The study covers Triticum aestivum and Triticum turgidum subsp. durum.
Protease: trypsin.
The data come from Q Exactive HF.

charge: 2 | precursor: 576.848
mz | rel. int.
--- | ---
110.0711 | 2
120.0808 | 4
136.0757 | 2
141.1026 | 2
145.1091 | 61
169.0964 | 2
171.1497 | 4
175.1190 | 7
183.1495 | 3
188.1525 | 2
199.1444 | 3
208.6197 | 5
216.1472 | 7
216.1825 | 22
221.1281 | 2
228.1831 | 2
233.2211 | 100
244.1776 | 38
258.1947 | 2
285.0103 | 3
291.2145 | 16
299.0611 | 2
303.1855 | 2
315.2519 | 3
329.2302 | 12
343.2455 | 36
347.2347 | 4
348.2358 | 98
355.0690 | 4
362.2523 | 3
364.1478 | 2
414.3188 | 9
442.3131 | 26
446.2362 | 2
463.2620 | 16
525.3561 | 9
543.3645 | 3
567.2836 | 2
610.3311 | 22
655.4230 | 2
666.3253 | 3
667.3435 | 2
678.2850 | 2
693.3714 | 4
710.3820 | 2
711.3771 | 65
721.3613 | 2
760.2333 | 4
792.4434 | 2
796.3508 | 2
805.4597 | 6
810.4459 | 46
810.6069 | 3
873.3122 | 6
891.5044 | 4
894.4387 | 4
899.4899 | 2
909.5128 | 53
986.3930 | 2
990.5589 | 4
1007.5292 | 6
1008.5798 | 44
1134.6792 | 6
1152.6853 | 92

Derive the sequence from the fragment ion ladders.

For precursor m/z 576.848 and charge 2+: neutral mass 1151.681 Da.

y series | from C-terminus | start H2O + H+ (19.018):
y1 291.2145: +272.1967 = K(+144.10)
y2 348.2358: +57.0213 = G
y3 463.2620: +115.0262 = D
y4 610.3311: +147.0691 = F
y5 711.3771: +101.0460 = T
y6 810.4459: +99.0688 = V
y7 909.5128: +99.0669 = V
Gap from the last y ion to MH+: 243.18 = V with the terminal +144.10

Starting from a proton (1.007), the b series reads from the N-terminus:
b1 244.1776: +243.1703 = V with the terminal +144.10
b2 343.2455: +99.0679 = V
b3 442.3131: +99.0676 = V
b4 543.3645: +101.0514 = T
b6 805.4597: +262.0952 = a gap consistent with C(+45.99) + L/I, or D + F, or M + M
Step from the final b ion to the whole peptide (MH+ - H2O): 329.22 = a gap consistent with G + K(+144.10)

The match is [+144.1021]-VVVTFDGK[+144.1021] (calculated mass 1151.679 Da).

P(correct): 0.99
Peak labels: 120.0808 (Imm-F), 145.1091 (whole tag), 171.1497 (VV-CO internal), 199.1444 (VV internal), 216.1825 (a1), 244.1776 (b1), 291.2145 (y1), 315.2519 (a2), 343.2455 (b2), 348.2358 (y2), 364.1478 (TFD internal), 414.3188 (a3), 442.3131 (b3), 446.2362 (y3-NH3), 463.2620 (y3), 525.3561 (b4-H2O), 543.3645 (b4), 610.3311 (y4), 693.3714 (y5-H2O), 711.3771 (y5), 792.4434 (y6-H2O), 805.4597 (b6), 810.4459 (y6), 891.5044 (y7-H2O), 909.5128 (y7), 1152.6853 (prec)